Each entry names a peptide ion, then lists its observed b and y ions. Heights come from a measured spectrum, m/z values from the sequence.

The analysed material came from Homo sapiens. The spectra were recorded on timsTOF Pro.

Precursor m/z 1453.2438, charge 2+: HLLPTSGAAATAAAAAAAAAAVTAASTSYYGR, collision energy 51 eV
364.234 | 0.21 b3; 558.267 | 0.77 y4; 649.367 | 0.37 b6; 904.416 | 0.69 y8; 919.500 | 0.30 b10; 1091.584 | 0.75 b12; 1175.569 | 1.00 y11

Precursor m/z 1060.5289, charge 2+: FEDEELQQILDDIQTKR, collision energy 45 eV
521.188 | 0.17 b4; 532.320 | 0.32 y4; 760.431 | 0.15 y6; 875.458 | 0.82 y7; 1101.626 | 0.94 y9; 1132.516 | 0.38 b9; 1229.685 | 1.00 y10; 1357.743 | 0.72 y11

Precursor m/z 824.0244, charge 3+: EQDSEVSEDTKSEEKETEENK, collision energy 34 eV
460.167 | 0.36 b4; 503.738 | 1.00 y8(2+); 620.289 | 0.79 y5; 749.331 | 0.64 y6; 877.426 | 0.28 y7; 1005.953 | 0.74 y17(2+); 1106.982 | 0.99 y19(2+)